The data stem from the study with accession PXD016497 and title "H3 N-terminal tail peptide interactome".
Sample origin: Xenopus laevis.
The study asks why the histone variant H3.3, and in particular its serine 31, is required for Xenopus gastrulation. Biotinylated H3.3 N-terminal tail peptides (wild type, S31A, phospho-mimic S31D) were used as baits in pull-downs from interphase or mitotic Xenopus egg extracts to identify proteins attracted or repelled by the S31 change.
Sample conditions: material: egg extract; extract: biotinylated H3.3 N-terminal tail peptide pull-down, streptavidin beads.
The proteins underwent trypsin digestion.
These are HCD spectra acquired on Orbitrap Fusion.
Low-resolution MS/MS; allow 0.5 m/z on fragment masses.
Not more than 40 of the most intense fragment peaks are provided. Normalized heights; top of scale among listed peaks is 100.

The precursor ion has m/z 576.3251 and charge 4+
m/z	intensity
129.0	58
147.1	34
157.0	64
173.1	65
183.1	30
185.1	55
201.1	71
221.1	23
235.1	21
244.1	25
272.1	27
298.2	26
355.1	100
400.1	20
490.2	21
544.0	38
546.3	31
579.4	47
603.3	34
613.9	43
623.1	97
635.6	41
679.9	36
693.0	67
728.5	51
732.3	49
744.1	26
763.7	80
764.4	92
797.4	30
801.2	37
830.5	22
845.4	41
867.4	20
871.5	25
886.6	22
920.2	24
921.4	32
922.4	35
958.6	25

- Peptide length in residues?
  It has 22 residues.

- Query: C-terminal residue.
  Lysine (K).

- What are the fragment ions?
  129.0: y1-H2O | 147.1: y1 | 157.0: a2 | 185.1: b2 | 298.2: b3 | 544.0: y10(2+) | 546.3: y4 | 579.4: y11(2+) | 603.3: b6 | 623.1: y12(2+) | 679.9: y13(2+) | 732.3: y6 | 744.1: y14(2+) | 801.2: y15(2+) | 845.4: y7 | 921.4: y18(2+) | 958.6: y8

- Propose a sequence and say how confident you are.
  #1 ALLYAAVNELSAGALLADDRKK [confident]

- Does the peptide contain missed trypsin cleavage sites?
  It contains 2, located after R20 and K21.

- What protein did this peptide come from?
  Tetratricopeptide repeat protein 37 (ttc37, Q6DFB8), residues 1232 to 1253; number of other genes with the same peptide: 2.

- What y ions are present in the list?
  y1, y4, y6, y7, y8, y10, y11, y12, y13, y14, y15 and y18.

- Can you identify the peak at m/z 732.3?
  At m/z 732.3: y6, corresponding to the last 6 residues (ADDRKK), charge 1+.